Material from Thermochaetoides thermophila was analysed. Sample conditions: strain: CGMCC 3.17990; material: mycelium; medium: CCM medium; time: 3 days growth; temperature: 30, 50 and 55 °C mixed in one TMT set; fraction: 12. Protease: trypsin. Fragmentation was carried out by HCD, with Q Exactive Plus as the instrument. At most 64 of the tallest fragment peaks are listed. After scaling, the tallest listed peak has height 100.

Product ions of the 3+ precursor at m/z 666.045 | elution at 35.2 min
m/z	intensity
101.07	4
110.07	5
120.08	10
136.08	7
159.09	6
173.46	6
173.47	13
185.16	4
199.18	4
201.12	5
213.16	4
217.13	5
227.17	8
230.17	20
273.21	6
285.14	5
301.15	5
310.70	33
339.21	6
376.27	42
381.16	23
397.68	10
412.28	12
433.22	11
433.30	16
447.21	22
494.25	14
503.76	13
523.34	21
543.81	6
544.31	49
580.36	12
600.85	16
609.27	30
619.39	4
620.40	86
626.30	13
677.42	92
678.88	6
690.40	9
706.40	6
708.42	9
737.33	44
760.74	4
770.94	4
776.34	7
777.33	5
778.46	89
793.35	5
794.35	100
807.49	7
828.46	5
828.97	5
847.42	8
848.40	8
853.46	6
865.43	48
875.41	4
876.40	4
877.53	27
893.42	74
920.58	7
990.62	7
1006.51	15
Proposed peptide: (+229.16)-C(+47.98)LDQGVLLVTGPFK(+229.16), probability 90%
Mods: a TMT 6/10/11-plex tag on the N-terminus, trioxidation on C1 and a TMT 6/10/11-plex tag on K14; Calculated mass: 1995.1116 Da; Backbone bonds with an ion: 13 of 13; Protein: 60S ribosomal protein L6 (CTHT_0009640, G0S0D6); Organism: Chaetomium thermophilum; Observed mass: 1995.113 Da; Residues the ladder does not order: none
Labelled peaks: 101.07 immonium Q, 120.08 immonium F, 185.16 internal VL-CO, 199.18 internal LL-CO, 201.12 internal VT, 213.16 internal VL, 227.17 internal LL, 230.17 whole tag, 310.70 y3²⁺, 339.21 y4²⁺, 376.27 y1, 381.16 b1, 494.25 b2, 523.34 y2, 609.27 b3, 620.40 y3, 677.42 y4, 737.33 b4, 776.34 b5-H2O, 777.33 b5-NH3, 778.46 y5, 794.35 b5, 865.43 a6, 875.41 b6-H2O, 876.40 b6-NH3, 877.53 y6, 893.42 b6, 990.62 y7, 1006.51 b7